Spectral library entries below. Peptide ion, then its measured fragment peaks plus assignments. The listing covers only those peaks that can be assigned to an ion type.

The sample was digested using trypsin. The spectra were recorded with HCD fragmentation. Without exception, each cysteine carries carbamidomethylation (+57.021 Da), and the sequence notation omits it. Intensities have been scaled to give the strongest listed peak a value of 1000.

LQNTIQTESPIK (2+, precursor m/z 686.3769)
• mz[129.102] = 345 [y1-H2O]
• mz[147.113] = 378 [y1]
• mz[225.121] = 226 [b2-NH3]
• mz[242.149] = 770 [b2]
• mz[260.197] = 185 [y2]
• mz[357.249] = 208 [y3]
• mz[427.254] = 359 [y4-NH3]
• mz[444.281] = 309 [y4]
• mz[674.373] = 260 [y6]
• mz[785.404] = 180 [y7-NH3]
• mz[802.431] = 532 [y7]
• mz[915.513] = 388 [y8]
• mz[1016.558] = 277 [y9]
• mz[1130.602] = 1000 [y10]
Certainty: very strong, 99%